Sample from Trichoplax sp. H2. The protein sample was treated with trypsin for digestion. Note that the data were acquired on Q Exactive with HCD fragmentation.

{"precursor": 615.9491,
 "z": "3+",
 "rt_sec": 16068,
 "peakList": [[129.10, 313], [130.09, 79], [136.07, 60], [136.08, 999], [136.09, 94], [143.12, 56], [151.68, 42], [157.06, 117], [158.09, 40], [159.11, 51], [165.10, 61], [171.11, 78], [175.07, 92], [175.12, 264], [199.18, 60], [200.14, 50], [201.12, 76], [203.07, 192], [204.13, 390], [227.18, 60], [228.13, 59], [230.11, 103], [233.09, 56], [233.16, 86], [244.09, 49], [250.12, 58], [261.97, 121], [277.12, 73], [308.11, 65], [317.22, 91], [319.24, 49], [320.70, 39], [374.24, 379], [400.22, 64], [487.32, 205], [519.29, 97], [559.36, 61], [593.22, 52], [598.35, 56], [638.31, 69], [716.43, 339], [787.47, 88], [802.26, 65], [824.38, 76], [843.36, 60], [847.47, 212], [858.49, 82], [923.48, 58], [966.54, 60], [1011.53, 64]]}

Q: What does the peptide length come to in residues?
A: Residue count: 16.

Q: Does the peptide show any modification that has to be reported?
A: No.

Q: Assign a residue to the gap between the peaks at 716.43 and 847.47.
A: The gap is 131.04, which matches methionine (M), residue mass 131.04.

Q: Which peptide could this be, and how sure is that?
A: {"SDENFENYMTQIGIGK": "99%"}

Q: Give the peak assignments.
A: immonium Y (136.08); y2 (204.13); y4 (374.24); y7 (716.43); y1-H2O (129.10); y8 (847.47); y5 (487.32); b2 (203.07); int(TQ) (230.11); a2 (175.07); y3 (317.22); y1-NH3 (130.09); int(IG) (171.11); int(FE) (277.12); int(TQIG) (400.22); int(GIG) (228.13); int(MT) (233.09); y6-NH3 (598.35); int(IG-CO) (143.12); b5 (593.22); y3++ (159.11); int(EN) (244.09)

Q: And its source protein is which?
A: Uncharacterized protein (TRIADDRAFT_59086, B3S4H4, Trichoplax adhaerens), residues 15 to 30.

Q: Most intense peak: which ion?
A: It is immonium Y at m/z 136.08: the immonium ion of tyrosine.

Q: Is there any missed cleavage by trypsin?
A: Missed cleavages: none.